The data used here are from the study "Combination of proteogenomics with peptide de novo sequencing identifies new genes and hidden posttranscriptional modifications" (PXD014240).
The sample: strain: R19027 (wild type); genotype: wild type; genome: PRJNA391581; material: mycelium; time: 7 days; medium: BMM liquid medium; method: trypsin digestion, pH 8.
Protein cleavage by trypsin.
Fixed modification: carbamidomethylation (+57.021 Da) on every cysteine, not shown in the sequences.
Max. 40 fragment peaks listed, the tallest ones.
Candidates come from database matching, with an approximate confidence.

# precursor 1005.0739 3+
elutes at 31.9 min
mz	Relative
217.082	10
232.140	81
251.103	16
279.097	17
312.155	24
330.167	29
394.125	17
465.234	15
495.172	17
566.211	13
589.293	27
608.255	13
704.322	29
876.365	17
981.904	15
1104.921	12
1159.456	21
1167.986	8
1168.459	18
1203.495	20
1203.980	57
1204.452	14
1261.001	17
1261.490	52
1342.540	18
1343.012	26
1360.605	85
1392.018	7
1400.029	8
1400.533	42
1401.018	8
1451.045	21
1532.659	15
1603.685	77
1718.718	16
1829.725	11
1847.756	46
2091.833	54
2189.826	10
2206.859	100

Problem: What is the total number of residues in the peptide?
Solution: The peptide is 27 residues long.

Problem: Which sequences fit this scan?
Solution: ITDYDAQDEDEDAGDARQEGDDEIDGR (confidence 99%)

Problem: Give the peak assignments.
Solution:
mz,ion
217.082,internal TD
232.140,y2
251.103,internal DY-28
279.097,internal DY
312.155,b3-18
330.167,b3
394.125,internal DYD
495.172,internal TDYD
589.293,y5
608.255,b5
704.322,y6
876.365,y8
981.904,y18^2
1159.456,y21-17^2
1167.986,y21^2
1203.495,y22^2
1203.980,b22-18^2
1204.452,b22-17^2
1261.001,y23^2
1342.540,y24^2
1360.605,y12
1400.029,y25^2
1532.659,y14
1603.685,y15
1718.718,y16
1829.725,y17-18
1847.756,y17
2091.833,y19
2189.826,y20-17
2206.859,y20

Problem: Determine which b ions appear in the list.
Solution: b3 and b5.

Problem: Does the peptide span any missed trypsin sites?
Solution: 1, namely after R17.

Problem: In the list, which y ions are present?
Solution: y2, y5, y6, y8, y12, y14, y15, y16, y17, y18, y19, y20, y21, y22, y23, y24 and y25.